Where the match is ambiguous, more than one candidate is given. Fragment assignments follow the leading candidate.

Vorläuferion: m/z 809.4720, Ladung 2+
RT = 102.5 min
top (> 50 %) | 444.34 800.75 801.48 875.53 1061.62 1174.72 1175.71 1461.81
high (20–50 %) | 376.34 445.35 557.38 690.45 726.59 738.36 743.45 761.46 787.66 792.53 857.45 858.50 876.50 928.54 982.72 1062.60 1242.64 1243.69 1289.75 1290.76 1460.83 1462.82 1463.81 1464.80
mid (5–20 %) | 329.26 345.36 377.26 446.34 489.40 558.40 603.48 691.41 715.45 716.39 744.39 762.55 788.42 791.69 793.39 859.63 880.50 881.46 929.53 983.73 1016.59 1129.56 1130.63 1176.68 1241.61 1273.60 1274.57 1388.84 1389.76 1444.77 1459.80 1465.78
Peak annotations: 376.34 [y_1 +K[+229.1629]] | 489.40 [y_2 +L] | 603.48 [y_3 +N] | 690.45 [y_4 +S] | 761.46 [y_5 +A] | 875.53 [y_6 +N] | 1061.62 [y_7 +W] | 1174.72 [y_8 +L] | 1289.75 [y_9 +D] | 329.26 [b_1 +[+229.1629]-V] | 444.34 [b_2 +D] | 557.38 [b_3 +L] | 743.45 [b_4 +W] | 857.45 [b_5 +N] | 928.54 [b_6 +A] | 1129.56 [b_8 +SN] | 1242.64 [b_9 +L] | 715.45 [a_4] | 800.75 [parent-H2O++] | 445.35 [b_2 isotope] | 558.40 [b_3 isotope] | 691.41 [y_4 isotope] | 744.39 [b_4 isotope] | 762.55 [y_5 isotope] | 876.50 [y_6 isotope] | 929.53 [b_6 isotope] | 1062.60 [y_7 isotope] | 1130.63 [b_8 isotope] | 1243.69 [b_9 isotope] | 1290.76 [y_9 isotope]
Proposed peptide: [+229.1629]-VDLWNASNLK[+229.1629] (secure)
Mass error: +0.2 ppm | Explained intensity: 54% | Backbone bonds with an ion: 9 of 9 | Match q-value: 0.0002

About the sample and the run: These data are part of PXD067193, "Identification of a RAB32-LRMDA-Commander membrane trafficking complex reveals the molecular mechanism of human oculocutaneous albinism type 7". Sample origin: Homo sapiens. Sample details: material: GFP-trap pulldown from cultured cells; treatment: GFP-trap pull-down; method: TMT 10plex, high-pH fractionated, SPS-MS3, Proteome Discoverer result file. enzyme=trypsin. Fragmented by CID. The fragment scans are low resolution (about ±0.5 m/z).